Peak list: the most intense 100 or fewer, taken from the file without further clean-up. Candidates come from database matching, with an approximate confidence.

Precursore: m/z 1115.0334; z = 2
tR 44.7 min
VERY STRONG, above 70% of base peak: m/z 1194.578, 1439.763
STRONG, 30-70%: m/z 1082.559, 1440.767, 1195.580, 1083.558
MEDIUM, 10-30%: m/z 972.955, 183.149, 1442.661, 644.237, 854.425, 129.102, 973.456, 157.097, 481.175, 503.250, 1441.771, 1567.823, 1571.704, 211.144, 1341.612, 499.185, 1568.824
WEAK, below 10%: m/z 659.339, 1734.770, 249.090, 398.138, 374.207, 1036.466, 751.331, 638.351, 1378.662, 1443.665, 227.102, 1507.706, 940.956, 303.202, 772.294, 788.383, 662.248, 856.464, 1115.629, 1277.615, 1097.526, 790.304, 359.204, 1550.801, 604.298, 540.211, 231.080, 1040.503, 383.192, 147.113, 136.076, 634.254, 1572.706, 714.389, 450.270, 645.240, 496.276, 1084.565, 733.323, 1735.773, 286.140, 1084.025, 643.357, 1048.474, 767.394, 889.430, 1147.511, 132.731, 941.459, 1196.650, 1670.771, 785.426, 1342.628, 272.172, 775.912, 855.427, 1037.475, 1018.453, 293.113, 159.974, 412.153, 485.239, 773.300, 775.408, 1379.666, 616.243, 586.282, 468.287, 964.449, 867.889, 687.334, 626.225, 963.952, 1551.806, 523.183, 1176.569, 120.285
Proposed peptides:
  SYM[Oxidation]TYQPFLPEAAAGNISPR, firm
PTMs: oxidation on M3 | Formula: C100H149N25O31S | Share of listed intensity explained: 43% | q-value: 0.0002 | Measured neutral mass: 2228.052 Da | Residues the ladder does not order: S1-M3, P7-L9, P10-E11, G15-I17, P19-R20
Matched peaks:
272.172,y2
359.204,y3
643.357,y6
714.389,y7
785.426,y8
856.464,y9
1082.559,y11
1439.763,y14
1567.823,y15
398.138,b3
499.185,b4
662.248,b5
790.304,b6
1147.511,b9
1550.801,y15-NH3
775.408,y15-H2O^2+
481.175,b4-H2O
644.237,b5-H2O
772.294,b6-H2O
634.254,a5
412.153,internal-YM[Oxidation]T
540.211,internal-M[Oxidation]TYQ
136.076,immonium Y
645.240,b5-H2O M+1
773.300,b6-H2O M+1
775.912,y15-H2O^2+ M+1
1083.558,y11 M+1
1084.565,y11 M+2
1440.767,y14 M+1
1441.771,y14 M+2
1551.806,y15-NH3 M+1
1568.824,y15 M+1
Looks chimeric with: GVEPIYETM[Oxidation]PGWSESTFGVK/2 at m/z 1115.52, with y1 147.113, b2 157.097, b3 286.140, y3 303.202, b4 383.192, y4 450.270, b5 496.276, y6 638.351, b6 659.339, y7 767.394, b7 788.383, y8 854.425, b8 889.430, b9 1036.466, y9 1040.503, y10 1097.526, y11 1194.578, y12 1341.612, y13 1442.661, y14 1571.704, y15 1734.770

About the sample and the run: The peptides come from proteins digested with trypsin. The fragmentation method was HCD, and the measurements were made on Orbitrap Exploris 480.